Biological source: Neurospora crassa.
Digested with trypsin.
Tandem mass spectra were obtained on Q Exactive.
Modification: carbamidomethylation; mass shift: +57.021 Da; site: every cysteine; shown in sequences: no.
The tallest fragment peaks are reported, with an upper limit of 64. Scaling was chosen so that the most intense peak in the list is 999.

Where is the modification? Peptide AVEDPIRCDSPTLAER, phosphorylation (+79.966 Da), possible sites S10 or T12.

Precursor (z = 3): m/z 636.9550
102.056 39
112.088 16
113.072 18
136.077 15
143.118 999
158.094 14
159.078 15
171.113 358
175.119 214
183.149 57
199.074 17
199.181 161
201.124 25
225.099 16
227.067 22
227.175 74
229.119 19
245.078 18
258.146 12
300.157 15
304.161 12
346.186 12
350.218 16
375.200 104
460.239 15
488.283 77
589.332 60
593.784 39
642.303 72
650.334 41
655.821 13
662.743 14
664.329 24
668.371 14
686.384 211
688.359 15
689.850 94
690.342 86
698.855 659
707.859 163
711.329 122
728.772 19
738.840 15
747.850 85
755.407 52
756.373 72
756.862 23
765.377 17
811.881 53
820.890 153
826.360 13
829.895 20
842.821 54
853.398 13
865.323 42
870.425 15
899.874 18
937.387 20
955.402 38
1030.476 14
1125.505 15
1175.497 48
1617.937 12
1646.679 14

Localization to S10 is in line with y5 at 589.332 and y6 at 686.384; localization to T12 is not. The modified residue is S10: AVEDPIRCDS[+79.9663]PTLAER.

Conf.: 0.99
Peak labels:
y1: 175.12
y2: 304.16
y3: 375.20
y4: 488.28
y5: 589.33
y6: 686.38
y12 2+: 747.85
b2: 171.11
b3: 300.16
y1-NH3: 158.09
y6-H2O: 668.37
y7-H3PO4: 755.41
y8-H3PO4: 870.43
y10-H3PO4 2+: 593.78
y11-H3PO4 2+: 650.33
y12-H3PO4 2+: 698.86
y12-H2O 2+: 738.84
y13-H3PO4 2+: 756.37
y14-H3PO4 2+: 820.89
b10-H3PO4: 1125.51
a2: 143.12
internal-VE-CO: 201.12
internal-ED-H2O: 227.07
internal-VE: 229.12
internal-ED: 245.08
internal-PIRCD: 642.30
immonium E: 102.06
immonium R-NH3: 112.09